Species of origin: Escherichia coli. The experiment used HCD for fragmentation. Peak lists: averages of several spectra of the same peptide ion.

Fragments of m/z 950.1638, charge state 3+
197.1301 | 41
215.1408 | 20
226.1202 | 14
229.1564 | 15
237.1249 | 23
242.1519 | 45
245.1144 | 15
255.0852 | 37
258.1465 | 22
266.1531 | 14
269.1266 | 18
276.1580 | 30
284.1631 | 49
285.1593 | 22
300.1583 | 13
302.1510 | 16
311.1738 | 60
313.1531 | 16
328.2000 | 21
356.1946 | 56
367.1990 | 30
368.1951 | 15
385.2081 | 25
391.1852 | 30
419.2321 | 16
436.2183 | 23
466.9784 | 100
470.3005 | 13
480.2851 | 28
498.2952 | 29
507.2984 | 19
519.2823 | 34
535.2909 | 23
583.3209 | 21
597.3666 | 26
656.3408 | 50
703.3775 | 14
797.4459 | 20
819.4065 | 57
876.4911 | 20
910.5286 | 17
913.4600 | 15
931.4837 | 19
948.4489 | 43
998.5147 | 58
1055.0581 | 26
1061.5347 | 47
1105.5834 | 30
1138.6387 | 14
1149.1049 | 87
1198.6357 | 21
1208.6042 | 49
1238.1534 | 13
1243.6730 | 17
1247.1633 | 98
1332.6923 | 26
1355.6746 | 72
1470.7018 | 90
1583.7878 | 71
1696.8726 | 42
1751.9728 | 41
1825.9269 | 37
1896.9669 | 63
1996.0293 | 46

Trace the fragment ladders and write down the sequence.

The precursor is at m/z 950.1638, its charge is 3+, and its neutral mass is 2847.470 Da.

y series, C-terminal residue first, counted from water plus a proton (19.018):
y2 276.1580: +257.1402 = possibly E + K, or R + T (order not shown)
y3 391.1852: +115.0272 = D
y4 519.2823: +128.0971 = K
y5 656.3408: +137.0585 = H
y6 819.4065: +163.0657 = Y
y7 948.4489: +129.0424 = E
y8 1061.5347: +113.0858 = L/I
y9 1208.6042: +147.0695 = F
y10 1355.6746: +147.0704 = F
y11 1470.7018: +115.0272 = D
y12 1583.7878: +113.0860 = L/I
y13 1696.8726: +113.0848 = L/I
y14 1825.9269: +129.0543 = E
y15 1896.9669: +71.0400 = A
y16 1996.0293: +99.0624 = V
What remains between the final y ion and the whole peptide (MH+)? 852.45 = a gap, not read here

b ions, from the N-terminus, starting at a proton (1.007):
b(n) 242.1519: +241.1446 = possibly L/I + Q (order not shown)
b(n) 356.1946: +114.0427 = N

Across the two ladders, b 356.1946 to the complement of y 1996.0293: 497.26 = a gap, not read here

Together the steps give <241.1446>N<497.26>VAELLDFFLEYHKD<257.1402>, with each open stretch written as its mass. Leu and Ile weigh the same, so both are written L.

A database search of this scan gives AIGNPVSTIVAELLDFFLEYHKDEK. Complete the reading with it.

The gap of 241.1446 is AIG, calculated 241.143.
The gap of 497.26 is PVSTI, calculated 497.285.
The gap of 257.1402 is EK, calculated 257.138.
Total: 2847.469 Da calculated, 2847.470 Da from the precursor.

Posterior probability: 99%
Peak annotations:
y21++	1247.1633
y11	1470.7018
y19++	1149.1049
y10	1355.6746
y12	1583.7878
y15	1896.9669
internal NPV	311.1738
y16++	998.5147
y6	819.4065
b4	356.1946
y5	656.3408
y9	1208.6042
internal PVS	284.1631
y8	1061.5347
y16	1996.0293
b3	242.1519
y7	948.4489
y13	1696.8726
internal PV	197.1301
y14	1825.9269
y4	519.2823
y18++	1105.5834
y3	391.1852
y2	276.1580
internal PVSTI	498.2952
y23++	1332.6923
y17++	1055.0581
internal PVSTIV	597.3666
internal PVST	385.2081
b6-NH3	535.2909
b5-NH3	436.2183
y2-H2O	258.1465
internal IGN	285.1593
a4	328.2000
y20++	1198.6357
internal TI	215.1408
internal GNP	269.1266
y14++	913.4600
internal GNPV	368.1951
internal PVS-H2O	266.1531
y21-H2O++	1238.1534
internal VAE	300.1583